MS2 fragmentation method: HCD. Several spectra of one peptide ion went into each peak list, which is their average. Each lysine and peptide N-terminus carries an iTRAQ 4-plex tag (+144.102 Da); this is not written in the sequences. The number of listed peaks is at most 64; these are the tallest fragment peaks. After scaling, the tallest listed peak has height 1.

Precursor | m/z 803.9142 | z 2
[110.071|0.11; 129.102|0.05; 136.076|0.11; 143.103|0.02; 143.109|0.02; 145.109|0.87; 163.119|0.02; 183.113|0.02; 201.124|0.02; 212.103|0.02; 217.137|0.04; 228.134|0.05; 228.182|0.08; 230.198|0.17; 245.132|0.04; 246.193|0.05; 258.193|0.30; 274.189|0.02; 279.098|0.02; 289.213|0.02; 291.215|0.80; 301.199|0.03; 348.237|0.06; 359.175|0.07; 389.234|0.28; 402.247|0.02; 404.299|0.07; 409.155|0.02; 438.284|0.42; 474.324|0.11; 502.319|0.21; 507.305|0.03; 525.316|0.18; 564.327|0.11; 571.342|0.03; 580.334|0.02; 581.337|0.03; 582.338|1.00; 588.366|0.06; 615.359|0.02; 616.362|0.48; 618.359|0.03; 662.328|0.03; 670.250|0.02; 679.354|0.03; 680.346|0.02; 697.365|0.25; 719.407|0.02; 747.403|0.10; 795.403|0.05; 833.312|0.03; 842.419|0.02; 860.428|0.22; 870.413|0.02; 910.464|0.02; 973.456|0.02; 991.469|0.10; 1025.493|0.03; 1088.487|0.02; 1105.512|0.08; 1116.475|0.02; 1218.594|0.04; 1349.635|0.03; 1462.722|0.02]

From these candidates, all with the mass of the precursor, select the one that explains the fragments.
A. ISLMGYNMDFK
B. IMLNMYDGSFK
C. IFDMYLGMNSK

The answer is B. Counting the matched b and y ions gives 4 for A, 17 for B and 4 for C.

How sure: 0.99
Fragment annotation:
Y immonium: 136.076
tag ion: 145.109
ML-CO internal: 217.137
LN internal: 228.134
a1: 230.198
ML internal: 245.132
b1: 258.193
y1-NH3: 274.189
YD internal: 279.098
y1: 291.215
MLN internal: 359.175
b2: 389.234
NMY internal: 409.155
y2: 438.284
a3: 474.324
b3: 502.319
y3-H2O: 507.305
y3: 525.316
y4-H2O: 564.327
y4: 582.338
a4: 588.366
b4: 616.362
y5-H2O: 679.354
y5: 697.365
a5: 719.407
b5: 747.403
precursor-NH3^2: 795.403
y6-H2O: 842.419
y6: 860.428
b6: 910.464
y7-H2O: 973.456
y7: 991.469
b7: 1025.493
y8-NH3: 1088.487
y8: 1105.512
y9: 1218.594
y10: 1349.635